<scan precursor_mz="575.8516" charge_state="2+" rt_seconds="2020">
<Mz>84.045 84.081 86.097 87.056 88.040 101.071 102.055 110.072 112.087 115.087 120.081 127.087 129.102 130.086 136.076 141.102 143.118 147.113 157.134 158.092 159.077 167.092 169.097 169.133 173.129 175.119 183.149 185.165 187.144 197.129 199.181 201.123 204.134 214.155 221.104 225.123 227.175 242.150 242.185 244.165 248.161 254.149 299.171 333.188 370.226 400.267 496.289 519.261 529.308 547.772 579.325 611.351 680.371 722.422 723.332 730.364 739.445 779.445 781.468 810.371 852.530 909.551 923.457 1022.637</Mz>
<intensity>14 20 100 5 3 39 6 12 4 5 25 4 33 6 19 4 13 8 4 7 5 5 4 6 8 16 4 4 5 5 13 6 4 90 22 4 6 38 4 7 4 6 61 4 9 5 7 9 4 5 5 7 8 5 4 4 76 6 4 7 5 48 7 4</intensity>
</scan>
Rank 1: (+57.02)-ALGLPLERPK
Confidence: 70%
Also possible: something else [30%]
Annotation: 86.097 Imm-L/I, 214.155 a(2), 739.445 y(6), 299.171 b(3), 909.551 y(8), 101.071 a(1), 242.150 b(2), 129.102 y(1)-H2O, 84.081 Imm-K-NH3, 84.045 Imm-E-H2O, 370.226 y(6)++, 147.113 y(1), 244.165 y(2), 496.289 PLER internal, 130.086 y(1)-NH3, 102.055 Imm-E, 400.267 y(3), 722.422 y(6)-NH3, 852.530 y(7), 1022.637 y(9), 112.087 Imm-R-NH3, 529.308 y(4)

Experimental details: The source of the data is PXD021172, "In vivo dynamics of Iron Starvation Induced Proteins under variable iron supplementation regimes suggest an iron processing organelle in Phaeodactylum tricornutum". The sample analysed here came from Phaeodactylum tricornutum. Conditions of this sample: material: cells. The digestion used trypsin. What were the spectra measured on? Q Exactive Plus.